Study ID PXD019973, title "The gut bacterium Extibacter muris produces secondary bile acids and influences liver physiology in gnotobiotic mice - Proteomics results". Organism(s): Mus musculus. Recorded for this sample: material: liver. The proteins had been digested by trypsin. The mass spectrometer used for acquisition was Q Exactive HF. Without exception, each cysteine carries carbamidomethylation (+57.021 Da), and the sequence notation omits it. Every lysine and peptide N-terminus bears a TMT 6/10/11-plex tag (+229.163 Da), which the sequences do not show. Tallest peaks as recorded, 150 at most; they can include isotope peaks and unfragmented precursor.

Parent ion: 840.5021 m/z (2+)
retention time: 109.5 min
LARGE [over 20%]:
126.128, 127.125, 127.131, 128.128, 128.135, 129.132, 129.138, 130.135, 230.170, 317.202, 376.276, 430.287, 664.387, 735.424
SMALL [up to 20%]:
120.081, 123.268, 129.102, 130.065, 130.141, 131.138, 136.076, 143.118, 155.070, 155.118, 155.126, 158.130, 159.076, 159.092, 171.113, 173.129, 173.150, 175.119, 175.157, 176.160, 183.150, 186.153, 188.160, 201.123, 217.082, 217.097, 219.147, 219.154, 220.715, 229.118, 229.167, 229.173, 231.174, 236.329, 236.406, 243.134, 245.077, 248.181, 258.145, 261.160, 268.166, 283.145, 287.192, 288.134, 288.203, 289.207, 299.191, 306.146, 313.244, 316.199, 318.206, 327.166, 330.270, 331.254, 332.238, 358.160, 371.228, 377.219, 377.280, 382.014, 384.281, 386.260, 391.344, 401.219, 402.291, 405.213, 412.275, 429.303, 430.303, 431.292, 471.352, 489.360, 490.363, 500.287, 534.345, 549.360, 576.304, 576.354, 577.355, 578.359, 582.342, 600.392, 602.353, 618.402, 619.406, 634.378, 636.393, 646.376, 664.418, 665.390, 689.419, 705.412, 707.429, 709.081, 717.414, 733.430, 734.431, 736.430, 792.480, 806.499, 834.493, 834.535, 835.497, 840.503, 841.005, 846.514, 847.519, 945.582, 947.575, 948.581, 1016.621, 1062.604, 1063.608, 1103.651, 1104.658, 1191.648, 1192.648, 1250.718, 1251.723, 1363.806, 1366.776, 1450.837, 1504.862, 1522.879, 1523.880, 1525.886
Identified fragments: 120.081 Imm-F, 126.128 tag reporter, 127.125 tag reporter, 127.131 tag reporter, 128.128 tag reporter, 128.135 tag reporter, 129.132 tag reporter, 129.138 tag reporter, 130.135 tag reporter, 130.141 tag reporter, 131.138 tag reporter, 143.118 internal AV-CO, 159.076 internal SA, 171.113 internal AV, 201.123 internal LD-CO, 217.082 internal DE-CO, 229.118 internal LD, 230.170 whole tag, 231.174 whole tag+i, 243.134 internal EL, 245.077 internal DE, 258.145 internal SAV, 261.160 internal IF, 288.134 internal FSA-H2O, 289.207 a(1), 306.146 internal FSA, 317.202 b(1), 318.206 b(1)+i, 358.160 internal LDE, 371.228 internal SAVL, 376.276 y(1), 377.280 y(1)+i, 402.291 a(2), 405.213 internal FSAV, 412.275 b(2)-H2O, 430.287 b(2), 431.292 b(2)+i, 471.352 y(2)-H2O, 489.360 y(2), 490.363 y(2)+i, 549.360 a(3), 577.355 b(3), 578.359 b(3)+i, 600.392 y(3)-H2O, 618.402 y(3), 619.406 y(3)+i, 636.393 a(4), 646.376 b(4)-H2O, 664.387 b(4), 665.390 b(4)+i, 707.429 a(5), 717.414 b(5)-H2O, 733.430 y(4), 734.431 y(4)+i, 735.424 b(5), 736.430 b(5)+i, 806.499 a(6), 834.493 b(6), 835.497 b(6)+i, 840.503 prec^2, 841.005 prec^2+i, 846.514 y(5), 847.519 y(5)+i, 945.582 y(6), 947.575 b(7), 948.581 b(7)+i, 1016.621 y(7), 1062.604 b(8), 1063.608 b(8)+i, 1103.651 y(8), 1104.658 y(8)+i, 1191.648 b(9), 1192.648 b(9)+i, 1250.718 y(9), 1251.723 y(9)+i, 1363.806 y(10)
ID: SIFSAVLDELK 0.99
PTMs: only the fixed ones
Precursor error: -0.9 ppm
Explained intensity: 90%
Cleavages seen: 10 of 10
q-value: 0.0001
Protein match: Carbamoyl-phosphate synthase [ammonia], mitochondrial (Cps1, Q8C196)
Location: 1090-1100
Protein's organism: Mus musculus
Neutral mass: 1678.990 Da
Order not shown by the fragments: none